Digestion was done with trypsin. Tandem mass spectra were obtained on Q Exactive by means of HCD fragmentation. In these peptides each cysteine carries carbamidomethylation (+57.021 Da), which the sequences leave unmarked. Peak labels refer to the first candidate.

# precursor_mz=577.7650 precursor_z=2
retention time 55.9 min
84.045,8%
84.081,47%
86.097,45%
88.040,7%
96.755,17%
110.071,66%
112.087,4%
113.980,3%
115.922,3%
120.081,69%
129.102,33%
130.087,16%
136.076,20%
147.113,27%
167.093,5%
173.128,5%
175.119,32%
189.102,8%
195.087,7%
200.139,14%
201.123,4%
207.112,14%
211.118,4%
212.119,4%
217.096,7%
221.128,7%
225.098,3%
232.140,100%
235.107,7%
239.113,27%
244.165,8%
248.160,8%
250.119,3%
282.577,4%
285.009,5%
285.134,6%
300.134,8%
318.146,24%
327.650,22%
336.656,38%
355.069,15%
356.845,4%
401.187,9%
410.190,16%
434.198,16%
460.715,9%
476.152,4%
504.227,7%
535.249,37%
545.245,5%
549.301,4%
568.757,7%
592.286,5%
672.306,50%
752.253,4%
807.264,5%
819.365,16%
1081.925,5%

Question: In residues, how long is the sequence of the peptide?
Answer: The peptide is 10 residues long.

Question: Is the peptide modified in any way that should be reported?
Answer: None to report.

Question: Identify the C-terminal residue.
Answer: R (arginine).

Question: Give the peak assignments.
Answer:
  175.12 y1 +R
  232.14 y2 +G
  434.20 y4 +SD
  535.25 y5 +T
  672.31 y6 +H
  336.66 y6^2
  819.37 y7 +F
  410.19 y7^2
  460.72 y8^2 +T
  504.23 y9^2 +S
  235.11 b2 +FS
  327.65 y6-H2O^2
  401.19 y7-H2O^2
  217.10 b2-H2O
  318.15 b3-H2O
  207.11 a2
  568.76 precursor-H2O^2
  211.12 internal HT-CO
  239.11 internal HT
  285.13 internal FH
  88.04 imm D
  110.07 imm H
  112.09 imm R-NH3
  120.08 imm F

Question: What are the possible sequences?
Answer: FSTFHTSDGR [99%]

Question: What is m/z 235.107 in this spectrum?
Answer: The peak at m/z 235.107 is b2: the first 2 residues (FS), charge 1+.

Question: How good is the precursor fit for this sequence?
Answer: The theoretical m/z is 577.7649, which gives an error of +0.2 ppm.

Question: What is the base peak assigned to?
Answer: m/z 232.140, ion y2, the last 2 residues (GR), charge 1+.

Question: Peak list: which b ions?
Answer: b2.